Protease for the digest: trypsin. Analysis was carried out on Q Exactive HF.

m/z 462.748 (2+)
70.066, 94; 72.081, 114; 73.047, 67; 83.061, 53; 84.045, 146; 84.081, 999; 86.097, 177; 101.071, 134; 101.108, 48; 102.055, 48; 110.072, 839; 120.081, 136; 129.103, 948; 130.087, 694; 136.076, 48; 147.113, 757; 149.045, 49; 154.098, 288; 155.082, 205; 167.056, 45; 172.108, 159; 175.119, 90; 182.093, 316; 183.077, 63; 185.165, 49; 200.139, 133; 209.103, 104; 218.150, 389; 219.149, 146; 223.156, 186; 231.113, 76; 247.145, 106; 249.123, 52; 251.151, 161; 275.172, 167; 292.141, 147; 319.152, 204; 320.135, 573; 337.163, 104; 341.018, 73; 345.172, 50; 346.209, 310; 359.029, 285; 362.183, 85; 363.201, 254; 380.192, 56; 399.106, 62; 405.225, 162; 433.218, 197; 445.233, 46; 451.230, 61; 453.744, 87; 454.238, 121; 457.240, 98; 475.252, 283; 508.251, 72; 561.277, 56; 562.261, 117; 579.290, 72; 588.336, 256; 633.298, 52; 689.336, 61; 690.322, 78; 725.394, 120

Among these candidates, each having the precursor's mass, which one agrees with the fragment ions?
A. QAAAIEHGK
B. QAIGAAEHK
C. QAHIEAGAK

C fits best.

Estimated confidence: confident
Annotated peaks: 147.113 y1, 218.150 y2, 275.172 y3, 346.209 y4, 475.252 y5, 588.336 y6, 725.394 y7, 363.201 y7^2, 337.163 b3, 579.290 b5, 129.103 y1-H2O, 130.087 y1-NH3, 200.139 y2-H2O, 457.240 y5-H2O, 182.093 b2-H2O, 183.077 b2-NH3, 319.152 b3-H2O, 320.135 b3-NH3, 433.218 b4-NH3, 561.277 b5-H2O, 562.261 b5-NH3, 633.298 b6-NH3, 689.336 b7-H2O, 690.322 b7-NH3, 345.172 b7-H2O^2, 101.071 a1, 172.108 a2, 453.744 precursor-H2O^2, 454.238 precursor-NH3^2, 209.103 int(AH), 223.156 int(HI-CO), 251.151 int(HI), 362.183 int(HIE-H2O), 380.192 int(HIE), 451.230 int(AHIE), 84.045 imm E-H2O, 84.081 imm K-NH3, 86.097 imm L/I, 101.108 imm K, 102.055 imm E, 110.072 imm H